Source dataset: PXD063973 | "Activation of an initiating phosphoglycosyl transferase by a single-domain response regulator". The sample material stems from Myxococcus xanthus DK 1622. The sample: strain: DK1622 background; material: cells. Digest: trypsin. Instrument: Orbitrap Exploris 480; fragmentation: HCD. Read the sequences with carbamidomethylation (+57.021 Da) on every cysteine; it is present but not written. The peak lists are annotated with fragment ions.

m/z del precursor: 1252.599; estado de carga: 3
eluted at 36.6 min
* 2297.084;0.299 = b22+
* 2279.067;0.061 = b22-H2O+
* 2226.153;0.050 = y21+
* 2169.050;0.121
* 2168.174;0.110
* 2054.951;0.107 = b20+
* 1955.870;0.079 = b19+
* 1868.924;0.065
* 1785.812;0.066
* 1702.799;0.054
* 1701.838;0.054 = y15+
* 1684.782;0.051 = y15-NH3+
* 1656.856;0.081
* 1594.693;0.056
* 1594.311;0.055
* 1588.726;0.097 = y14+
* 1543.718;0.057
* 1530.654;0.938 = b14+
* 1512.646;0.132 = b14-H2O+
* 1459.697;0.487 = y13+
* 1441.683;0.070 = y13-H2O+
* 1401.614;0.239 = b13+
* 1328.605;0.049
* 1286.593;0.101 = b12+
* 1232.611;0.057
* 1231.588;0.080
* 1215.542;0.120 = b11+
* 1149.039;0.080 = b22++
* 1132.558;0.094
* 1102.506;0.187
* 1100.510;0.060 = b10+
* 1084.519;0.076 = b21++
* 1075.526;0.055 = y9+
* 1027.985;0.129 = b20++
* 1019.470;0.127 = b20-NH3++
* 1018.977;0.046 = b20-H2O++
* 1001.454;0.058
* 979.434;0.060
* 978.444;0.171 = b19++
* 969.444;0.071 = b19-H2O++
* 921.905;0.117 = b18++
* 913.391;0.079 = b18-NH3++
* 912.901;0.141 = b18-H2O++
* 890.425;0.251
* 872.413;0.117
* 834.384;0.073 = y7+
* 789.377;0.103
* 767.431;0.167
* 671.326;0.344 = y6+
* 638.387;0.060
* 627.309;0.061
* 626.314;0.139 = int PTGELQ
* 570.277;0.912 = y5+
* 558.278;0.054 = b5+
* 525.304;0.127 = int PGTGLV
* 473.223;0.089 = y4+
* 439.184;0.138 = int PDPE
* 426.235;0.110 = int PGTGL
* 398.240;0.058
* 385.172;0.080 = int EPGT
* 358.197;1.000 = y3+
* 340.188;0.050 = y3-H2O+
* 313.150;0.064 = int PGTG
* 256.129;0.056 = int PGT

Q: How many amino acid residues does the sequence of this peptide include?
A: It contains 35 residues.

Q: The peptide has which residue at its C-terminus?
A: Residue: leucine or isoleucine (L/I).

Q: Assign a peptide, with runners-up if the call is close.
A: ESVLEVGRDDDADEPGTGLVLEPTGELQYTPDPEL, confident, 99%